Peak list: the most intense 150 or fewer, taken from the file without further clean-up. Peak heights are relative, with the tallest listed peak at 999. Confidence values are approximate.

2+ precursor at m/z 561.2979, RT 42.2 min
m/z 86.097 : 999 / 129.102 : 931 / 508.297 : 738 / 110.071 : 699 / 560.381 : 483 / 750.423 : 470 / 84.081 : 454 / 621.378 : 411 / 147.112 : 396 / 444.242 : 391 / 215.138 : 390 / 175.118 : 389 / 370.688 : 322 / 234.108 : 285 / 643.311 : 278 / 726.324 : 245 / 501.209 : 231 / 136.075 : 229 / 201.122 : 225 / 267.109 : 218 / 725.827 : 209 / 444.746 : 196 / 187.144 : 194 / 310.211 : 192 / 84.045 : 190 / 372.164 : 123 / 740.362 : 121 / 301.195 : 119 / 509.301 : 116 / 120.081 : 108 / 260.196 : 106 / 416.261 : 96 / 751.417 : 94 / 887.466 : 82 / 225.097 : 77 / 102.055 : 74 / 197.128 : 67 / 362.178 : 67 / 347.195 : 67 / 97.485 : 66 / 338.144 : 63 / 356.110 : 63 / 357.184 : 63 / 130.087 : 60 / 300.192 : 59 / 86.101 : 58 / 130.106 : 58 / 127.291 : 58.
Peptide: YAHEIPHVR (0.98)
Share of listed intensity explained: 48%
Backbone bonds with an ion: 5 of 8
Precursor neutral mass: 1120.581 Da
Marked peaks: 84.05 [immonium E-H2O] | 86.10 [immonium L/I] | 102.06 [immonium E] | 110.07 [immonium H] | 136.08 [immonium Y] | 175.12 [y1] | 267.11 [int. HE] | 338.14 [int. AHE] | 372.16 [b3] | 444.24 [y7(2+)] | 444.75 [y7(2+) 13C] | 501.21 [b4] | 508.30 [y4] | 509.30 [y4 13C] | 621.38 [y5] | 750.42 [y6]

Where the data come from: Derived from Saccharomyces cerevisiae. Recorded for this sample: material: whole cell lysate, affinity pulldown eluate; medium: YPD; time: mid-exponential phase. Protease: trypsin. The instrument used was Q Exactive.